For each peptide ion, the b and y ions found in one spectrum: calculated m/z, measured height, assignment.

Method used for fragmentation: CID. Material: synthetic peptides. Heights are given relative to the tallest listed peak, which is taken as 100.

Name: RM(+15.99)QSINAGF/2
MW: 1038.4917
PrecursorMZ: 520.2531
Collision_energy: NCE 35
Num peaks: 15
166.086 31 y1
223.108 55 y2
294.145 32 y3
304.144 5 b2
373.684 10 b6^2
408.188 52 y4
409.203 54 b7^2
432.202 9 b3
437.714 100 b8^2
608.304 6 y6
632.318 80 b5
736.362 4 y7
746.361 58 b6
817.398 93 b7
874.420 58 b8

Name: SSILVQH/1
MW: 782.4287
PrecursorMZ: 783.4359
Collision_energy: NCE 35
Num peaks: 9
284.135 38 y2
288.155 21 b3
383.204 100 y3
401.239 67 b4
496.288 50 y4
500.308 92 b5
609.372 23 y5
628.366 48 b6
696.404 4 y6

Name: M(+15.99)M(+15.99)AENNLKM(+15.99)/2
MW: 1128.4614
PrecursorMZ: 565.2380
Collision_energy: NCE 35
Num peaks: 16
166.053 22 y1
294.148 58 y2
295.078 38 b2
366.115 15 b3
407.232 45 y3
491.720 5 y8^2
495.158 18 b4
521.275 25 y4
609.201 18 b5
635.318 25 y5
723.244 18 b6
764.361 52 y6
835.398 85 y7
836.328 100 b7
964.423 27 b8
982.433 10 y8